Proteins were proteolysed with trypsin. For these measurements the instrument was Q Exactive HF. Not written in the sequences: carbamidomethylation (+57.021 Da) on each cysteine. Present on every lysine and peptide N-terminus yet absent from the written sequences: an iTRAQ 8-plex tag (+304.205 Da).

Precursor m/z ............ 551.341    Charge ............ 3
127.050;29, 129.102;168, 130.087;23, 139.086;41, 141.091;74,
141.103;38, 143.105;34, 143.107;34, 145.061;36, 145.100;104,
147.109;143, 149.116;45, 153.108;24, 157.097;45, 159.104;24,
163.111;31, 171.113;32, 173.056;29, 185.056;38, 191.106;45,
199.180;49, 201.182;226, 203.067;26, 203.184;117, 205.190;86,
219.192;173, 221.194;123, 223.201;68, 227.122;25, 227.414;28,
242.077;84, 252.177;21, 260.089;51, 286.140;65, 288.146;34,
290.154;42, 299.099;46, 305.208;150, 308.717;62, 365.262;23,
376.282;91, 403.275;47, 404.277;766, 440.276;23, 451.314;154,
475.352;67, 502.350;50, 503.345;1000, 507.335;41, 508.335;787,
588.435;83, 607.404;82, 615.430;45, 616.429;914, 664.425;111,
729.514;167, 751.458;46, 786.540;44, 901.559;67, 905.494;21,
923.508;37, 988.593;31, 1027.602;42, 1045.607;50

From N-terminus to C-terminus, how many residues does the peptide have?
It contains 11 residues.

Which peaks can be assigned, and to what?
b(2) (503.345); b(3) (616.429); y(2) (508.335); b(1) (404.277); int(GV-CO) (129.102); b(4) (729.514); y(1) (451.314); intact tag (305.208); y(4) (664.425); a(1) (376.282); a(3) (588.435); y(3) (607.404); b(6) (901.559); a(2) (475.352); int(IGD) (286.140); b(8) (1045.607); y(5) (751.458); int(GV) (157.097); b(5) (786.540); b(8)-H2O (1027.602); int(DS-H2O) (185.056); y(7) (923.508); int(SG) (145.061); int(IG) (171.113); b(7) (988.593); int(SG-H2O) (127.050); int(GD) (173.056); int(DS) (203.067); y(7)-H2O (905.494)

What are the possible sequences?
VVLIGDSGVGK
ID confidence: 0.99

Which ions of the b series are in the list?
b1, b2, b3, b4, b5, b6, b7 and b8.

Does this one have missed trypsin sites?
No missed cleavages.